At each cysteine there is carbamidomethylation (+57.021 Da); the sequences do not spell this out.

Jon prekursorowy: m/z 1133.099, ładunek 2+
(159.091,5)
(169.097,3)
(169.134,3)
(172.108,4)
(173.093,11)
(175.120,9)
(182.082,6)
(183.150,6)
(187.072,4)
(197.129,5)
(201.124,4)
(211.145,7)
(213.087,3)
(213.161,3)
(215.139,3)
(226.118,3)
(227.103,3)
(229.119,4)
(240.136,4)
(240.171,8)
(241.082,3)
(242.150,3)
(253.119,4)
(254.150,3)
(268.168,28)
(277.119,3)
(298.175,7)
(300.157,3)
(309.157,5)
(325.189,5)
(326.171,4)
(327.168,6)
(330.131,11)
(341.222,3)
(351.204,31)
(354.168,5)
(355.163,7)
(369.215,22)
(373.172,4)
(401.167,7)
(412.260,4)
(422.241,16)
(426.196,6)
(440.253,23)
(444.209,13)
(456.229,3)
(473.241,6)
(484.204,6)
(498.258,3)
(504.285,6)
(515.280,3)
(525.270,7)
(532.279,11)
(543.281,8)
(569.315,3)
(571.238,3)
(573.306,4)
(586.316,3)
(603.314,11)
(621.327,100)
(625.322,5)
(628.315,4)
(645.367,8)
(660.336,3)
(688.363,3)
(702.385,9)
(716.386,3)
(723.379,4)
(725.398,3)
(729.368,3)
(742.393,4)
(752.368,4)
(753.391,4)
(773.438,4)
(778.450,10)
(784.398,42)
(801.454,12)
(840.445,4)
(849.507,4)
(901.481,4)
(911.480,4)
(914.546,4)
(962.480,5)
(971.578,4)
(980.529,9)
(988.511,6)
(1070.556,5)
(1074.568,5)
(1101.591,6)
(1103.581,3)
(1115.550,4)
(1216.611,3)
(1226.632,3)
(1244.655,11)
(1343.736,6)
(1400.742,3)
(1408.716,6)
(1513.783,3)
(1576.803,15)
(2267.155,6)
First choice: VDGSLAPLSAYLGVLGMPGLTAY
Probability correct: 90%
Molecular formula: C104H165N23O31S
Share of listed intensity explained: 36%
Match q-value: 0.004
Protein: NADP-dependent oxidoreductase YfmJ (yfmJ3, A0ABY3Z913)
Location: 116-138
Precursor neutral mass: 2264.183 Da
Specificity: one end was not made by the enzyme
Residues the ladder does not order: V1-A6, P7-S9, Y11-G13, L15-G16, P18-L20
Assigned peaks: {"y1": 182.08, "y2": 253.12, "y3": 354.17, "y6": 621.33, "y7": 752.37, "b6": 543.28, "b9": 840.45, "b10": 911.48, "b13": 1244.66, "b14": 1343.74, "y6-H2O": 603.31, "b6-H2O": 525.27, "internal-PGL": 268.17, "internal-PLS": 298.18, "internal-SLAP": 369.22, "internal-DGSL": 373.17, "internal-PGLTA": 440.25, "internal-PLSAY": 532.28, "internal-PLSAYL": 645.37}

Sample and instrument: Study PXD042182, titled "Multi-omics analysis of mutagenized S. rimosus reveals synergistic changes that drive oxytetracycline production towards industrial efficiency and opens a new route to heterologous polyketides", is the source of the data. The material is from Streptomyces rimosus subsp. rimosus. Conditions of this sample: material: cells. The digest was prepared with trypsin. MS instrument: Q Exactive HF. Charge deconvolution was applied to those fragments whose charge was readable.